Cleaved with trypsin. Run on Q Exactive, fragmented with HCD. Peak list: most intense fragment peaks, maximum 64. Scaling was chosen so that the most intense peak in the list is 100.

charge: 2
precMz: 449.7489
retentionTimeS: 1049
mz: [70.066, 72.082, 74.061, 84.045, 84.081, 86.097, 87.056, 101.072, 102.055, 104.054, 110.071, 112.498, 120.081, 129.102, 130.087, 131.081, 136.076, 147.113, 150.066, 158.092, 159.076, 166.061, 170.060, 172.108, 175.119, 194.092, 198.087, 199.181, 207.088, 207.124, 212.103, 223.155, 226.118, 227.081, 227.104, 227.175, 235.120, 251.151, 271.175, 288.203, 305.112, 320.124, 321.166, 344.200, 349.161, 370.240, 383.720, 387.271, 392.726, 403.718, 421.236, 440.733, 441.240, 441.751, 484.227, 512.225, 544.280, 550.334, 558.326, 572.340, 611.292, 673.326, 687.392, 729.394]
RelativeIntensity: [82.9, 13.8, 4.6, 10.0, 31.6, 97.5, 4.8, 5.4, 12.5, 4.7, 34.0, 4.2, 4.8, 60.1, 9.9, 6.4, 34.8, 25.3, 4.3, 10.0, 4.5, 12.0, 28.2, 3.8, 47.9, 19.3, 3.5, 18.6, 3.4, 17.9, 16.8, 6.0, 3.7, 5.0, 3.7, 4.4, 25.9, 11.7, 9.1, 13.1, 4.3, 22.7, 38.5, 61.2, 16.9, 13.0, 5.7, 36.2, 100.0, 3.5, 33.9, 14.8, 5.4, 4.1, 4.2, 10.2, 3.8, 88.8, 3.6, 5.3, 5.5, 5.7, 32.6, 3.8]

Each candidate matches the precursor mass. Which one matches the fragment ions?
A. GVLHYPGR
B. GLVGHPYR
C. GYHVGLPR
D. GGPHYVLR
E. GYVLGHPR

Chosen: D (GGPHYVLR). Number of matched b and y ions: 2 for A, 2 for B, 3 for C, 12 for D and 2 for E.

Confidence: very high
Ion assignments:
y6 2+ 392.726
imm(L/I) 86.097
y4 550.334
imm(P) 70.066
y5 2+ 344.200
y1 175.119
a4 321.166
y3 387.271
imm(Y) 136.076
imm(H) 110.071
y7 2+ 421.236
y5 687.392
int. PH 235.120
b3-H2O 194.092
int. PH-CO 207.124
b4 349.161
b3 212.103
imm(V) 72.082
y2 288.203
y3-NH3 370.240
b5 512.225
y1-NH3 158.092
y2-NH3 271.175
b6 611.292
a2 87.056
a5 484.227